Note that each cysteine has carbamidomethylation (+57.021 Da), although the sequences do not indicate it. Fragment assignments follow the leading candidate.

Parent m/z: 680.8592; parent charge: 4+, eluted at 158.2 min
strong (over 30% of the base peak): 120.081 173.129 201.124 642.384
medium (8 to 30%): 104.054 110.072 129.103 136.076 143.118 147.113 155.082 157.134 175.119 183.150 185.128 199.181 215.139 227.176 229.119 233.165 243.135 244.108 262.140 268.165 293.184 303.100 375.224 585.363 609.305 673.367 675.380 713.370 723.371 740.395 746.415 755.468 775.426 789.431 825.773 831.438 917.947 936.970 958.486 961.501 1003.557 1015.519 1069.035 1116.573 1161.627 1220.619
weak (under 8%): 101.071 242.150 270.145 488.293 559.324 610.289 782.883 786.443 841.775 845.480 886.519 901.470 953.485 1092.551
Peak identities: 147.113 -> y(1) +K, 262.140 -> y(2) +D, 375.224 -> y(3) +I, 585.363 -> y(5) +PI, 293.184 -> y(5)^2, 642.384 -> y(6) +G, 755.468 -> y(7) +I, 1069.035 -> y(18)^2, 831.438 -> y(21)^3 +EII, 229.119 -> b(2) +DI, 1092.551 -> b(9), 1220.619 -> b(10) +Q, 917.947 -> b(15)^2, 129.103 -> y(1)-H2O, 1116.573 -> y(19)-H2O^2, 201.124 -> a(2), 268.165 -> internal IGP, 101.071 -> Q immonium, 104.054 -> M immonium, 110.072 -> H immonium
Ranking:
#1 DIEIIHEELQLKDEEMIGPIIDK | confident
Modified residues: none; Theoretical neutral mass: 2719.3990 Da; Bond coverage: 11 of 22; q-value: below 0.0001; From protein: Obg-like ATPase 1 (OLA1, Q9NTK5); Residues: 144-166; Organism: Homo sapiens; Neutral mass: 2719.408 Da
Probably mixed in: VAMANIQPQMLVAGATSIAR, 3+, precursor 681.37. Ions: 175.119 -> y(1), 675.380 -> y(7), 746.415 -> y(8), 845.480 -> y(9), 953.485 -> b(9)

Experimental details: Sample from Homo sapiens. Sample details: material: brain tissue; clinical group: idiopathic Parkinson's disease. Proteolytic enzyme: trypsin. Acquisition: HCD on Q Exactive HF.